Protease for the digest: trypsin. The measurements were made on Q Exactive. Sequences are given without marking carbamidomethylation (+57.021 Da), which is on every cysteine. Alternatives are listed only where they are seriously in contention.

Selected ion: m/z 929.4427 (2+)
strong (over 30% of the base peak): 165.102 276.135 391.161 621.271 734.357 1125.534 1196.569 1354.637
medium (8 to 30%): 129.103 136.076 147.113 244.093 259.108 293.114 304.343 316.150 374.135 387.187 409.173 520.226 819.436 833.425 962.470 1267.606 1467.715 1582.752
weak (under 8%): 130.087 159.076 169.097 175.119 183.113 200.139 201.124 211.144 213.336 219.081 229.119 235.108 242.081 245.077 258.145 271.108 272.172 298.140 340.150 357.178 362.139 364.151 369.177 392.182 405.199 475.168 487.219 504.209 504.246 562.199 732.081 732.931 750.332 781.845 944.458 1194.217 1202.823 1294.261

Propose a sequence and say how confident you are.
FQDLSAAYEVLTDEEK
Confidence: very strong, 99%

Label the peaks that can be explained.
129.103 is y1-H2O, 130.087 is y1-NH3, 136.076 is imm(Y), 147.113 is y1, 159.076 is int(SA), 183.113 is int(LS-H2O), 201.124 is int(LS), 229.119 is int(DL), 235.108 is int(AY), 244.093 is int(QD), 245.077 is int(DE), 258.145 is y2-H2O, 259.108 is b2-NH3, 276.135 is b2, 293.114 is int(YE), 298.140 is int(DLS-H2O), 316.150 is int(DLS), 357.178 is int(QDL), 364.151 is int(AYE), 374.135 is b3-NH3, 387.187 is y3-H2O, 391.161 is b3, 392.182 is int(YEV), 405.199 is y3, 475.168 is int(TDEE), 487.219 is b4-NH3, 504.246 is b4, 520.226 is y4, 621.271 is y5, 734.357 is y6, 833.425 is y7, 944.458 is y8-H2O, 962.470 is y8, 1125.534 is y9, 1196.569 is y10, 1267.606 is y11, 1354.637 is y12, 1467.715 is y13

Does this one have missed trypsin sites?
None present.

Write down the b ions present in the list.
b2, b3 and b4.

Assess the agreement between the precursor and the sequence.
By calculation the m/z is 929.4413, which means an error of +1.5 ppm.